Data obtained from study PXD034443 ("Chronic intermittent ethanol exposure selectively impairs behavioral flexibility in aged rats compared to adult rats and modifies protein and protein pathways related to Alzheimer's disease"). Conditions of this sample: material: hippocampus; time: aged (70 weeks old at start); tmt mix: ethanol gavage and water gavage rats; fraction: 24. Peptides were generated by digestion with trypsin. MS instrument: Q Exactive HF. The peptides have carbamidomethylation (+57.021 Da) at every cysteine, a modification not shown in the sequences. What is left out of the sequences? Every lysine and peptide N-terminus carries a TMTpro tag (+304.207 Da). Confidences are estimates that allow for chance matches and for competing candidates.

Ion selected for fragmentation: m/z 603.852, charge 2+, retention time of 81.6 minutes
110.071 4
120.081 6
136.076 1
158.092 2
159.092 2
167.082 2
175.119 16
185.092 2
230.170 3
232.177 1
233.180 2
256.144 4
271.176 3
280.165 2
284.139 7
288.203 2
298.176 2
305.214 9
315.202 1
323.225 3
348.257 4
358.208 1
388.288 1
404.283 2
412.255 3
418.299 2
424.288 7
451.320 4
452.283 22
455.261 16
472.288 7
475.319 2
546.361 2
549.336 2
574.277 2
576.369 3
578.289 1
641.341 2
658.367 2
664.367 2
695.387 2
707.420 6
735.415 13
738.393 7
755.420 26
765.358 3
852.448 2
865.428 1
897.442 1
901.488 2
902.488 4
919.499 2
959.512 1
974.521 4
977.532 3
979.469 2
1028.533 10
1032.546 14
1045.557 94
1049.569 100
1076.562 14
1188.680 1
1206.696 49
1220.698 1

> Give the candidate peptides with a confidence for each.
{"FPWPSLR": 0.99}

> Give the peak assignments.
imm. F = 120.081 | y1-NH3 = 158.092 | imm. W = 159.092 | y1 = 175.119 | y2-NH3 = 271.176 | int. PSL-H2O = 280.165 | y2 = 288.203 | int. PSL = 298.176 | tag ion = 305.214 | y3-NH3 = 358.208 | a1 = 424.288 | b1 = 452.283 | y4-NH3 = 455.261 | y4 = 472.288 | b2 = 549.336 | y5-NH3 = 641.341 | y5 = 658.367 | a3 = 707.420 | b3 = 735.415 | y6-NH3 = 738.393 | y6 = 755.420 | b5-H2O = 901.488 | b5 = 919.499 | precursor = 1206.696